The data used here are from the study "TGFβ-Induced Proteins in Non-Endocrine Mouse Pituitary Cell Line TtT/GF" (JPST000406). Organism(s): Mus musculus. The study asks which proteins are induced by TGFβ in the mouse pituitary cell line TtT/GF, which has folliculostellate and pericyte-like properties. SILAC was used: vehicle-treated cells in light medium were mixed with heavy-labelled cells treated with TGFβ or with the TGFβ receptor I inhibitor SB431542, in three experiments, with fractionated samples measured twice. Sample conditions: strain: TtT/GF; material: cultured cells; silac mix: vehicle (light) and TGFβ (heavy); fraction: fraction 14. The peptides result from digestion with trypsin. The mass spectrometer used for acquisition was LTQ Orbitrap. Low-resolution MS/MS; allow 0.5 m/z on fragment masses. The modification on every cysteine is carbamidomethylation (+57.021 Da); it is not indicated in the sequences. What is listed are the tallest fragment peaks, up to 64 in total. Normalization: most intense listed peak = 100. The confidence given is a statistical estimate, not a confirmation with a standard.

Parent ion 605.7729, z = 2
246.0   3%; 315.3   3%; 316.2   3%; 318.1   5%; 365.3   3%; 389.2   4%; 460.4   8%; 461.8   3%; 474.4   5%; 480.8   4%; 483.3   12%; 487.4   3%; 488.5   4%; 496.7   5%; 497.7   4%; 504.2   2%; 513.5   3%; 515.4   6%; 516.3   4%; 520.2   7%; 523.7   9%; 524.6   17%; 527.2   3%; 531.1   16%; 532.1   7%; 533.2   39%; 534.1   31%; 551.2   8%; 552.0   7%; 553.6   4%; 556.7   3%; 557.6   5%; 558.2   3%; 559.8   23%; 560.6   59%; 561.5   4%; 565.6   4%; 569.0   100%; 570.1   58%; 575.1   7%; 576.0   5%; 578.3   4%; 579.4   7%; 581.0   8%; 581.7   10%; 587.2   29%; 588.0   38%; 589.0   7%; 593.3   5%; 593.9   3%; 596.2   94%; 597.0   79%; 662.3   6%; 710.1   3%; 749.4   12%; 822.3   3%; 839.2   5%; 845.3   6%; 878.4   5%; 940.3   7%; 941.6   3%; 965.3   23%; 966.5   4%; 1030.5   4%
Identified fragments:
mz,ion
318.1,y2+ +HR(+6)
389.2,y3+ +A
460.4,y4+ +A
749.4,y7+ +SMA
878.4,y8+ +E
965.3,y9+ +S
483.3,y9++
246.0,b2+ +NM
822.3,b8+
1030.5,b10+ +AH
316.2,b3-NH3+
531.1,b5-H2O+ or y5+
966.5,y9+ isotope
Sequences that fit: {"NMSESMAAAHR(+6)": 0.99}
Mods: a heavy SILAC label on R11
Molecular formula: C40[13C]6H77N17O17S2
Calculated mass: 1209.5326 Da
Precursor error: -1.1 ppm
Intensity explained: 12%
Bonds covered: 7 of 10
From protein: NEDD4 family-interacting protein 2 (Ndfip2, Q91ZP6)
Protein positions: 294-304
Precursor neutral mass: 1209.531 Da
Stretches of unproven order: N1-M2, S5-A7